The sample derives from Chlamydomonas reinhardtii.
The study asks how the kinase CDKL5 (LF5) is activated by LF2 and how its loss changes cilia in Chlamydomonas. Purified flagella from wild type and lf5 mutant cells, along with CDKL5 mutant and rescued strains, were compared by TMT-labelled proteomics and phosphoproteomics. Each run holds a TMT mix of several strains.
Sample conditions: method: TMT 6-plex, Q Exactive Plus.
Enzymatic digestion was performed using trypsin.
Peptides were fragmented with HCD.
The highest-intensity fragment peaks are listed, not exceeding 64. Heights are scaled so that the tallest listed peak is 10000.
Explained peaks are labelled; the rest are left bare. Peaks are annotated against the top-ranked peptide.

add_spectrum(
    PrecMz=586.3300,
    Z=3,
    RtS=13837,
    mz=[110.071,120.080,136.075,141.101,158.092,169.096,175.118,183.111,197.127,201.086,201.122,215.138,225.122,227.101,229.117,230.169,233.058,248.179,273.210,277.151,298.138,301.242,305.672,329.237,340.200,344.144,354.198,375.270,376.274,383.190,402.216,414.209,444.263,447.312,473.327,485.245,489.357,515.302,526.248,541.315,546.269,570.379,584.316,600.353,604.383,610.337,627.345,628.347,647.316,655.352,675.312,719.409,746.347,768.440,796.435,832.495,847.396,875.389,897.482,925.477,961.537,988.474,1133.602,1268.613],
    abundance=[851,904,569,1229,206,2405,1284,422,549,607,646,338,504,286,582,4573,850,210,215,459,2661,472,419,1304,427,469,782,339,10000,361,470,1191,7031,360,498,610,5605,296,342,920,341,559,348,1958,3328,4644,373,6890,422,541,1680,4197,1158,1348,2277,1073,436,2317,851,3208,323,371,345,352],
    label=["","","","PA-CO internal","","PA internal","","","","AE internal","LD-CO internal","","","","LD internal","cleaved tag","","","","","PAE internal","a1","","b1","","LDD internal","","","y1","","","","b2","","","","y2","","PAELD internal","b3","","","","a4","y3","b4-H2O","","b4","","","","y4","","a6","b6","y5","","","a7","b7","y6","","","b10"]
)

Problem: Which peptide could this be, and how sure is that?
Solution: (+229.16)-VDPSPAELDDIK(+229.16) [confident, 99%]

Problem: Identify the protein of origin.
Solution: EndoU domain-containing protein (CHLRE_14g631900v5, A8IUR4), residues 2 to 13.

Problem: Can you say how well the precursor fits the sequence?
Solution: The error is +1.2 ppm relative to the theoretical m/z of 586.3293.

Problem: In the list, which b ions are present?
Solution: b1, b2, b3, b4, b6, b7 and b10.

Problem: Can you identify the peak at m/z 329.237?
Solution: The identity of the m/z 329.237 peak is b1: the first residue (V), charge 1+.